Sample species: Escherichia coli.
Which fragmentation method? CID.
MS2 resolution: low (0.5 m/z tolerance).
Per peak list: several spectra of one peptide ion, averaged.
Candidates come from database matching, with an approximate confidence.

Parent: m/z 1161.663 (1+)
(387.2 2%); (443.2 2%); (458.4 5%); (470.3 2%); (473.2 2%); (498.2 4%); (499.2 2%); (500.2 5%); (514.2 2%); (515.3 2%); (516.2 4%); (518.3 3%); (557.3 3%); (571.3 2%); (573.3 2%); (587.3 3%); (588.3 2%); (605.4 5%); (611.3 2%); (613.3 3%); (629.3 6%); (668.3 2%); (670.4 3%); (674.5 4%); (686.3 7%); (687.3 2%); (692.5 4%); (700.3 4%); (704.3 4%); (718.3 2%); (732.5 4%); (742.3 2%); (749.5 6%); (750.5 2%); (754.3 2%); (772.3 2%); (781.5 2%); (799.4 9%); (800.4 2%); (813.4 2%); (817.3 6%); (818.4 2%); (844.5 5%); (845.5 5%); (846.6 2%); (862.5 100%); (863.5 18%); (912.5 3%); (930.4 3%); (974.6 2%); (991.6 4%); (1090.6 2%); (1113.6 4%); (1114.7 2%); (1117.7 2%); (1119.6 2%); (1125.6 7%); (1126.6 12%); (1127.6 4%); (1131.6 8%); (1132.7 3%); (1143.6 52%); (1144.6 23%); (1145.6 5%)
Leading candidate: AVEIGSFLLGR [very strong]
Mods: none; Share of listed intensity explained: 46%; Protein: Tryptophanase (tnaA, P0A853); Organism: Escherichia coli
Fragment annotation: y8+ 862.5 | precursor-H2O+ 1143.6 | y8+ isotope 863.5 | b8-H2O+ 799.4 | b9-H2O+ 912.5 | b8-H2O+ isotope 800.4